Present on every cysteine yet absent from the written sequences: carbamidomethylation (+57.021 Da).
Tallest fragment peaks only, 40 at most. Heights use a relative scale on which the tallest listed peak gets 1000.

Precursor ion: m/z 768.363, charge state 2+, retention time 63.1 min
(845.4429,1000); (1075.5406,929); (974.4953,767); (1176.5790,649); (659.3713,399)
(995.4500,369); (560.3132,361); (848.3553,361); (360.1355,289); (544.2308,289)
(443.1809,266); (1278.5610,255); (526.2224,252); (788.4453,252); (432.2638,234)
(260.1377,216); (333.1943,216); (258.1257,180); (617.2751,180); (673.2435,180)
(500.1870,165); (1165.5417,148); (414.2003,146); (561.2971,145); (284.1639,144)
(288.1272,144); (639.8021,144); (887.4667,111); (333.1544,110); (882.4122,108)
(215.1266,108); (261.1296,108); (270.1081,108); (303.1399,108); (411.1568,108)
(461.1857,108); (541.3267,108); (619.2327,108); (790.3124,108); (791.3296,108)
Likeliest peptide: (+42.01)-MWTTEGEVQVTGR
ID confidence: 99%
Backbone bonds with an ion: 8 of 12; Source protein: LIM domain containing preferred translocation partner in lipoma (LOC110518923, A0A8K9WXE1); Location: 1-13; Species: Oncorhynchus mykiss; Measured neutral mass: 1534.711 Da
Labelled peaks:
- 333.1943: y3 +TGR
- 432.2638: y4 +V
- 560.3132: y5 +Q
- 659.3713: y6 +V
- 845.4429: y8 +GE
- 974.4953: y9 +E
- 1075.5406: y10 +T
- 1176.5790: y11 +T
- 360.1355: b2 +(+42.01)-MW
- 461.1857: b3 +T
- 443.1809: b3-H2O
- 544.2308: b4-H2O
- 414.2003: internal GEVQ

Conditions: The biological material was derived from Oncorhynchus mykiss. Experimental condition: material: posterior intestinal mucosa; treatment: mock exposure (sterile tryptic soya broth); time: 3 days post exposure; extract: FASP tryptic digest. The proteins underwent trypsin digestion. Measured on TripleTOF 5600.